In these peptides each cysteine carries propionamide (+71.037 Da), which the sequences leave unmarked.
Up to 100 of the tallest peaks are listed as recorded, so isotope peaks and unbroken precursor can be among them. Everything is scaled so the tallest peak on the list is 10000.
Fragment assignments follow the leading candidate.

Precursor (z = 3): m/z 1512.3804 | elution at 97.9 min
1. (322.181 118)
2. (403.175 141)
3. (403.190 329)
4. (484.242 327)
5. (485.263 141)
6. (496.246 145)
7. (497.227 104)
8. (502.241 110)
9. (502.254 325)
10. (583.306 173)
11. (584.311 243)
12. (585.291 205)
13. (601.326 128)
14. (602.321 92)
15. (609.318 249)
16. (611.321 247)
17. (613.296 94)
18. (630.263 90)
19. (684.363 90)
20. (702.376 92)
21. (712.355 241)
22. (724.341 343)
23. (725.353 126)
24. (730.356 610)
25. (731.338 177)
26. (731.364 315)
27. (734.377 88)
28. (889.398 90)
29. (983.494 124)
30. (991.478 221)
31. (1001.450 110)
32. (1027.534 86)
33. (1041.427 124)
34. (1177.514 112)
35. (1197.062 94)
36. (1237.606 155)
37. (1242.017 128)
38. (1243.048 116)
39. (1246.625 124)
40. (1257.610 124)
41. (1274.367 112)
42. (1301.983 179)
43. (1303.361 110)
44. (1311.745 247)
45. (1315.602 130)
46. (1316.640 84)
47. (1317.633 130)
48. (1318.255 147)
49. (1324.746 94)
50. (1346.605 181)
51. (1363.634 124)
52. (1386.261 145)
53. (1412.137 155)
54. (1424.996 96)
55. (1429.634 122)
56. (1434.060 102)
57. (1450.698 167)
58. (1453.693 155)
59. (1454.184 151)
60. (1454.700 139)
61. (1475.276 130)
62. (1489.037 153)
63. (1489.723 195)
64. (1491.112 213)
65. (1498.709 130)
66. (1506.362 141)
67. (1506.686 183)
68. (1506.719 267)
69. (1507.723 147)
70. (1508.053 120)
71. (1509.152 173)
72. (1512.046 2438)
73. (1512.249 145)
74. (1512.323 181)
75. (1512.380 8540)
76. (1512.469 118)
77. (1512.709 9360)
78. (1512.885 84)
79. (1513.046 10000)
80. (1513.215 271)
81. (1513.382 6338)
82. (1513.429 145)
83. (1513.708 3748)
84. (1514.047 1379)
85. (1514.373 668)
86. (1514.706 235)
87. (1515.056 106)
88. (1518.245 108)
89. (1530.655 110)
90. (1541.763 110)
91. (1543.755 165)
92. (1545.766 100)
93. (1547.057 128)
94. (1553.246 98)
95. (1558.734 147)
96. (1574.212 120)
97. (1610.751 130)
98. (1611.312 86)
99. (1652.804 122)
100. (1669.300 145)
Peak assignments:
ion	m/z
y4	609.318
y5 +D	724.341
y10	1315.602
y19++	1177.514
y20++ +E	1242.017
y23++ +QLV	1412.137
b4	403.175
b5 +V	502.254
b6 +V	601.326
b7 +E	730.356
b28++	1553.246
b29++ +D	1610.751
b5-H2O	484.242
b6-H2O	583.306
b7-H2O	712.355
b15-NH3	1558.734
precursor-H2O+++	1506.362
precursor-NH3+++	1506.719
precursor+++	1512.380
b7 13C	731.364
precursor-H2O+++ 13C	1506.686
precursor+++ 13C	1512.709
precursor+++ 13C2	1513.046
precursor+++ 13C3	1513.382
Proposed peptide: VSDTVVEPYNATLSVHQLVENTDETYSIDN(+0.98)EALYDICFR
Assignment confidence: fair
Not ruled out: nothing close
Neutral mass: 4534.119 Da

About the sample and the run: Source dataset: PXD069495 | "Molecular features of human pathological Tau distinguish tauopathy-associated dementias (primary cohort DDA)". The sample was prepared from Homo sapiens. Conditions of this sample: material: cerebral cortex; clinical group: Alzheimer disease; extract: sarkosyl-insoluble fraction. Protease: trypsin. Instrument of acquisition: timsTOF Pro.